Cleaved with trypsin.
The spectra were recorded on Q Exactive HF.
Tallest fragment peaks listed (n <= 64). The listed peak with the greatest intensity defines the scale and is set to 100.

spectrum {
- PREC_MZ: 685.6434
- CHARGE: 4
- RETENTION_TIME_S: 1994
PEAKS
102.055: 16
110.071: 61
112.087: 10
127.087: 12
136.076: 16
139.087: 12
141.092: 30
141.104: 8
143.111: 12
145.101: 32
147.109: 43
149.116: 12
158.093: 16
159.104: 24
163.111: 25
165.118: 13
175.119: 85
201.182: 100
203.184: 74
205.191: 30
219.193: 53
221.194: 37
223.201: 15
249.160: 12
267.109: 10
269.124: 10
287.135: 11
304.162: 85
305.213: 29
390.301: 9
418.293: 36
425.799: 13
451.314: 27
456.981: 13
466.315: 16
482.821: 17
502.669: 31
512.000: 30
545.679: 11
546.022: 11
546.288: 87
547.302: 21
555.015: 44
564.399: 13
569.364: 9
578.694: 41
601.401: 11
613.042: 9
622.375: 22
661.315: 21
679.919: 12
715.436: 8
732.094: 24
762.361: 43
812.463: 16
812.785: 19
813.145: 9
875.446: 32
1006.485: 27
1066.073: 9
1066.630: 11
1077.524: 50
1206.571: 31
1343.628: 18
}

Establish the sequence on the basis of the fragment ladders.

The 4+ precursor at m/z 685.6434 corresponds to a neutral mass of 2738.544 Da.

Beginning at water plus a proton (19.018), read the y ions from the C-terminus:
y1 175.119: +156.101 = R
y2 304.162: +129.043 = E
y4 546.288: +242.126 = a gap, perhaps E + L/I
y5 661.315: +115.027 = D
y6 762.361: +101.046 = T
y7 875.446: +113.085 = L/I
y8 1006.485: +131.039 = M
y9 1077.524: +71.039 = A
y10 1206.571: +129.047 = E
y11 1343.628: +137.057 = H
Delta mass, final y ion to intact peptide (MH+): 1395.92 = a stretch of undetermined residues

What the steps support is <gap 1395.92>HEAMLTD<gap 242.126>ER; they leave the rest open. L = Leu or Ile.

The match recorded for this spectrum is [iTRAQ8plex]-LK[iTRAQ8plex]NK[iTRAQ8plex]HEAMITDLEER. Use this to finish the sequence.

- [iTRAQ8plex]-LK[iTRAQ8plex]NK[iTRAQ8plex]: calculated 1395.933, observed 1395.92
- LE: calculated 242.127, observed 242.126
Its calculated mass is 2738.552 Da, and the precursor gives 2738.544.

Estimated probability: 0.99
Peak identities: 546.29 = y4; 304.16 = y2; 175.12 = y1; 110.07 = Imm-H; 1077.52 = y9; 555.02 = b6 3+; 762.36 = y6; 578.69 = b7 3+; 418.29 = b1; 875.45 = y7; 1206.57 = y10; 512.00 = b5 3+; 305.21 = cleaved tag; 1006.49 = y8; 732.09 = b11 3+; 622.38 = b8 3+; 661.32 = y5; 1343.63 = y11; 482.82 = b3 2+; 158.09 = y1-NH3; 102.06 = Imm-E; 466.32 = b4 3+; 425.80 = b2 2+; 287.14 = y2-NH3; 112.09 = Imm-R-NH3; 267.11 = HE internal; 390.30 = a1